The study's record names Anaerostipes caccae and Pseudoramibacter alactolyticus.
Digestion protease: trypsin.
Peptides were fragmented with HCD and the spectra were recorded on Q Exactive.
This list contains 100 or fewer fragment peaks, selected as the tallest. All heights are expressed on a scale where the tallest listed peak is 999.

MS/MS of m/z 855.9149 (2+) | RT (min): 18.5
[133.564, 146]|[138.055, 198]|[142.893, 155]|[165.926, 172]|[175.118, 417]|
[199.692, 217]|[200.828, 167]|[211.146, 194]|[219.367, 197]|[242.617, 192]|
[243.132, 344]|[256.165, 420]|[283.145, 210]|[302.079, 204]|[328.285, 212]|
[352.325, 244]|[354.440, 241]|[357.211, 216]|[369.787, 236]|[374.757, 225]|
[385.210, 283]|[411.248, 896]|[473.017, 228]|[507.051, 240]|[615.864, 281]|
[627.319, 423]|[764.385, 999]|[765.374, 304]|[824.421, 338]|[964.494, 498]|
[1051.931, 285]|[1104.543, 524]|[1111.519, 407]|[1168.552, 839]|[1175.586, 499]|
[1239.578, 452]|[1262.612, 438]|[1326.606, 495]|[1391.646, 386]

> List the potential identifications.
AALESAGM(ox)TVHTDHVR [firm, 99%]

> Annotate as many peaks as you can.
175.118: y1
243.132: internal LE
256.165: b3
357.211: a4
385.210: b4
411.248: y3
627.319: y5
764.385: y6
964.494: y8
1111.519: y9
1168.552: y10
1175.586: y11-CH4SO
1239.578: y11
1326.606: y12

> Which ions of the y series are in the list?
y1, y3, y5, y6, y8, y9, y10, y11 and y12.

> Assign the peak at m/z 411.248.
The ion at m/z 411.248 is y3, corresponding to the last 3 residues (HVR), charge 1+.

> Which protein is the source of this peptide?
LUD domain-containing protein (HMP0721_2472, E6MKD6, Pseudoramibacter alactolyticus), residues 60 to 75.

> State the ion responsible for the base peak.
The peak at m/z 764.385 is y6: the last 6 residues (HTDHVR), charge 1+.